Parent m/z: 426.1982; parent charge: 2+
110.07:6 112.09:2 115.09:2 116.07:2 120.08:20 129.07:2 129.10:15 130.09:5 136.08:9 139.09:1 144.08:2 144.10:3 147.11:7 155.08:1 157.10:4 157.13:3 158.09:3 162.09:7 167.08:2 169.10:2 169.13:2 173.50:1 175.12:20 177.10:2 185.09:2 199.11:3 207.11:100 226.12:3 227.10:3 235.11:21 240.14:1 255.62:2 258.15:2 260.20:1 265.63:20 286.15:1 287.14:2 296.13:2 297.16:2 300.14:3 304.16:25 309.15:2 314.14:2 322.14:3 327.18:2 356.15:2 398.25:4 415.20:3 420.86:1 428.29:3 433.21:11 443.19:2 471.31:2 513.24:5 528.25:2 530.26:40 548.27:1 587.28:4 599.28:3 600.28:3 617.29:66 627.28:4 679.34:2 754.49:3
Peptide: SFSPEER
Match probability: 0.99
Alternatives: nothing close
Precursor error: -0.3 ppm
Intensity explained: 76%
Backbone bonds with an ion: 5 of 6
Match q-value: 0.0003
Protein: Tight junction protein 2 (TJP2, Q9UDY2)
Annotated peaks: 175.12 -> y1; 304.16 -> y2; 433.21 -> y3; 530.26 -> y4; 265.63 -> y4(2+); 617.29 -> y5; 309.15 -> y5(2+); 235.11 -> b2; 322.14 -> b3; 158.09 -> y1-NH3; 286.15 -> y2-H2O; 287.14 -> y2-NH3; 415.20 -> y3-H2O; 513.24 -> y4-NH3; 599.28 -> y5-H2O; 300.14 -> y5-H2O(2+); 207.11 -> a2; 157.10 -> SP-CO internal; 167.08 -> SP-H2O internal; 185.09 -> SP internal; 199.11 -> PE-CO internal; 227.10 -> PE internal; 296.13 -> SPE-H2O internal; 314.14 -> SPE internal; 112.09 -> imm R-NH3; 120.08 -> imm F

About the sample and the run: This sample is of Homo sapiens origin. The sample: material: immortalized podocytes, streptavidin pulldown; treatment: BioID bait Rac1; genotype: wild type. The proteins underwent trypsin digestion. Instrument of acquisition: Orbitrap Fusion.